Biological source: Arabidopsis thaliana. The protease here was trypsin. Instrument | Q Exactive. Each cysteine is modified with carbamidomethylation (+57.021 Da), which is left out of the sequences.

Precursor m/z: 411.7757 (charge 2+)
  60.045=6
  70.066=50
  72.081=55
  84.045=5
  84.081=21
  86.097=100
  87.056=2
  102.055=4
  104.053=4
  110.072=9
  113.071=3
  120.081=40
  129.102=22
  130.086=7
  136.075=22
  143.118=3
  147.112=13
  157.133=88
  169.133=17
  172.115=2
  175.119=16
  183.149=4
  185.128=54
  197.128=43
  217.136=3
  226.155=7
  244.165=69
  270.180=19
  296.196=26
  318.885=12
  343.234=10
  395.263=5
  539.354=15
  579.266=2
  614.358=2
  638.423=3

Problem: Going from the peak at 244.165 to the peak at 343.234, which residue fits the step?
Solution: The spacing of 99.069 matches valine (V), whose residue mass is 99.068.

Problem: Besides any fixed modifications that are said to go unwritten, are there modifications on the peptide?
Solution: None to report.

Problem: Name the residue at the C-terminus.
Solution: The residue is lysine (K).

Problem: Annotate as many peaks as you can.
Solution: 147.112 [y1 +K], 244.165 [y2 +P], 343.234 [y3 +V], 539.354 [y5 +PV], 270.180 [y5(2+)], 638.423 [y6 +V], 185.128 [b2 +AI], 129.102 [y1-H2O], 130.086 [y1-NH3], 226.155 [y2-H2O], 157.133 [a2], 169.133 [internal VP-CO], 197.128 [internal VP], 296.196 [internal VPV], 395.263 [internal VPVV], 70.066 [imm. P], 72.081 [imm. V], 84.081 [imm. K-NH3], 86.097 [imm. L/I]

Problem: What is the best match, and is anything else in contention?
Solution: AIVPVVPK, almost certain

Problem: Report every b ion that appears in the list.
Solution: b2.